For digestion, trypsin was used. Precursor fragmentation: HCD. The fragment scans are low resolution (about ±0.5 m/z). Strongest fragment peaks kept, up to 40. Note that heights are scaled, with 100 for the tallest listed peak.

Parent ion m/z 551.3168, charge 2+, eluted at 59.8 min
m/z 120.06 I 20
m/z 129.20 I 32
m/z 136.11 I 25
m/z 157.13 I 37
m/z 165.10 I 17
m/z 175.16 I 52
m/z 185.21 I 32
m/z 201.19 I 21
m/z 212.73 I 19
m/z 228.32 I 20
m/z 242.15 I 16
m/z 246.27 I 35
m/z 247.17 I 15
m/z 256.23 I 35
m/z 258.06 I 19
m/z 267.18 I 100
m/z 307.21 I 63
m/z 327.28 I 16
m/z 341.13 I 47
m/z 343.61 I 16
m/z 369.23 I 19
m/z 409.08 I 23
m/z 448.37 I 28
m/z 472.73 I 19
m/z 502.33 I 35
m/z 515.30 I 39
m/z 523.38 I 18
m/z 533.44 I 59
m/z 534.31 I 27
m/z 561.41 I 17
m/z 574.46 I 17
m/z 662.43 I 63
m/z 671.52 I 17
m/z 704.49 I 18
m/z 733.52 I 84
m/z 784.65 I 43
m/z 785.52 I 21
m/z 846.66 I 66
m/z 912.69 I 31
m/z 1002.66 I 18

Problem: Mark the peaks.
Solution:
* 129.20 = a2
* 157.13 = b2
* 175.16 = y1
* 228.32 = a3
* 256.23 = b3
* 369.23 = b4
* 448.37 = y4
* 523.38 = b6-H2O
* 561.41 = y5
* 662.43 = y6
* 733.52 = y7
* 846.66 = y8
* 1002.66 = y10

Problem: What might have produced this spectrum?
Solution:
1) VGVIATLSADR (0.99)

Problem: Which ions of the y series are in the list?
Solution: y1, y4, y5, y6, y7, y8 and y10.

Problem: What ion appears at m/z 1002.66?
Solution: Identity of m/z 1002.66: y10 - the last 10 residues (GVIATLSADR), charge 1+.

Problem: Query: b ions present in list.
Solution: b2, b3 and b4.